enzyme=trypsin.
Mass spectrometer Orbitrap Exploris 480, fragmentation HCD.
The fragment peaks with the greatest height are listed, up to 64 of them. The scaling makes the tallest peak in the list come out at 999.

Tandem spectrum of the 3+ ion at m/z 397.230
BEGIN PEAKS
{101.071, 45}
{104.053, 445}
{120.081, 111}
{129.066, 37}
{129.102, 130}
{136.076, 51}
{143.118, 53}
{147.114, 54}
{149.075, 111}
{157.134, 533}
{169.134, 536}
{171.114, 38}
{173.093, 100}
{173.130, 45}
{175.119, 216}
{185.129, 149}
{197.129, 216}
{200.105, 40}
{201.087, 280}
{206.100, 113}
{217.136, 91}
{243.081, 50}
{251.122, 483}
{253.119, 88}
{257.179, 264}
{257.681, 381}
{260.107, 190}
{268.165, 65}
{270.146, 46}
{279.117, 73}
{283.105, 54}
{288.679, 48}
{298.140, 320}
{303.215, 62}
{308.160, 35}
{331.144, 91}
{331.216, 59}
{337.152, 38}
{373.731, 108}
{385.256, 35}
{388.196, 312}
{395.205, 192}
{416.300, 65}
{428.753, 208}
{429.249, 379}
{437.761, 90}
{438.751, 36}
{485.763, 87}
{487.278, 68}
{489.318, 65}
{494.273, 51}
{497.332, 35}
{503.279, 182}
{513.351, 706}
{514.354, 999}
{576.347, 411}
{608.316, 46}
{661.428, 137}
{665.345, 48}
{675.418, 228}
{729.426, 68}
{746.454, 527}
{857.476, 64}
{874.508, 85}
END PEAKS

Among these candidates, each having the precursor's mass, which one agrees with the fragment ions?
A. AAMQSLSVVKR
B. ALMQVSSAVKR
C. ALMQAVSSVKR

Candidate C: ALMQAVSSVKR.

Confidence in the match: 0.99
Labelled peaks: immonium Q 101.07 | immonium M 104.05 | a2 157.13 | y1 175.12 | b2 185.13 | y5^2 288.68 | y2 303.22 | internal MQA 331.14 | y7^2 373.73 | y3-NH3 385.26 | y8-H2O^2 428.75 | y8-NH3^2 429.25 | y8^2 437.76 | y4 489.32 | y9-H2O^2 494.27 | y9^2 503.28 | y5 576.35 | y6 675.42 | y7-NH3 729.43 | y7 746.45 | y8-NH3 857.48 | y8 874.51